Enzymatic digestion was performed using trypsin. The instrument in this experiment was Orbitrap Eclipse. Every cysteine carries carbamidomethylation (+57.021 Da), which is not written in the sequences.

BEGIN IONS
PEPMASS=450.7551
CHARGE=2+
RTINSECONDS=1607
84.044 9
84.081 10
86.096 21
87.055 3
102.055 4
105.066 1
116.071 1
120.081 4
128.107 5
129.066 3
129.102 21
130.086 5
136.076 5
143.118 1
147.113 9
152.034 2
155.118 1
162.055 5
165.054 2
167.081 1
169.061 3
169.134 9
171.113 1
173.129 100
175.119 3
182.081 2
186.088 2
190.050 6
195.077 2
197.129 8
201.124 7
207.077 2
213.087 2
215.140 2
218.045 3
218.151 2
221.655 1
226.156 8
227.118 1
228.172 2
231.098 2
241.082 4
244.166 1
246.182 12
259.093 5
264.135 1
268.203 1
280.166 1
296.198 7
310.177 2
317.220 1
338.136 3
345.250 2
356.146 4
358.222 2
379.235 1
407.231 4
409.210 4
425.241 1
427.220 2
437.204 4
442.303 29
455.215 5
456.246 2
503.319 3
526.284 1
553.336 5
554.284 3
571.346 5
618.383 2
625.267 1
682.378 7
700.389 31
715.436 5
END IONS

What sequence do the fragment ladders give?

The precursor sits at m/z 450.7551 with charge 2+, so the neutral mass is 899.496 Da.

y series | from C-terminus | start H2O + H+ (19.018):
y1 147.113: +128.095 = K
y2 246.182: +99.069 = V
y3 345.250: +99.068 = V
y4 442.303: +97.053 = P
y5 571.346: +129.043 = E
y6 700.389: +129.043 = E
Beyond the last y ion, up to the whole peptide (MH+): 200.11 = possibly L/I + S, or T + V (order not shown)

These singly charged ions give only part of the sequence: {200.11}EEPVVK.

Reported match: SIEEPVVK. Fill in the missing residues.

Gap 200.11 -> SI (200.116)
Peptide mass: 899.496 Da (calculated).

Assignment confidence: 99%
Interpreted peaks:
84.044  immonium E-H2O
84.081  immonium K-NH3
86.096  immonium L/I
102.055  immonium E
129.102  y1-H2O
130.086  y1-NH3
147.113  y1
169.134  int(PV-CO)
173.129  a2
197.129  int(PV)
201.124  b2
221.655  y4(2+)
228.172  y2-H2O
231.098  int(EE-CO)
241.082  int(EE-H2O)
246.182  y2
259.093  int(EE)
296.198  int(PVV)
338.136  int(EEP-H2O)
345.250  y3
356.146  int(EEP)
425.241  int(EPVV)
442.303  y4
455.215  int(EEPV)
553.336  y5-H2O
571.346  y5
682.378  y6-H2O
700.389  y6